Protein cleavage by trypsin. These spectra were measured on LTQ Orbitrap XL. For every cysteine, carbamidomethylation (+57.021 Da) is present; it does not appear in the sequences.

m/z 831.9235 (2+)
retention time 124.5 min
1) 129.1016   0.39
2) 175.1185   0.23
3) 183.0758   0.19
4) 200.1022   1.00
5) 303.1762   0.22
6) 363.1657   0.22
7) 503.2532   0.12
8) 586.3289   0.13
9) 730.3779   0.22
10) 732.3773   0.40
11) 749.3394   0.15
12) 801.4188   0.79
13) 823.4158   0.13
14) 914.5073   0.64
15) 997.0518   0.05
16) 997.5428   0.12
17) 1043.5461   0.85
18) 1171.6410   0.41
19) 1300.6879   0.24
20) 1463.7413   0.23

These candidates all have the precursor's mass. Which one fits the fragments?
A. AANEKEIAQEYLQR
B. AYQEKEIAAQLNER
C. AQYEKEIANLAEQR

It is C, AQYEKEIANLAEQR. Matching the b and y ions to the spectrum gives 2 for A, 10 for B and 15 for C.

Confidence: confident, 99%
Peaks accounted for: 175.1185 is y(1) | 183.0758 is b(2)-NH3 | 200.1022 is b(2) | 303.1762 is y(2) | 363.1657 is b(3) | 503.2532 is y(4) | 586.3289 is y(10)^2+ | 730.3779 is y(6) | 732.3773 is y(12)^2+ | 749.3394 is b(6) | 801.4188 is y(7) | 823.4158 is precursor-NH3^2+ | 914.5073 is y(8) | 1043.5461 is y(9) | 1171.6410 is y(10) | 1300.6879 is y(11) | 1463.7413 is y(12)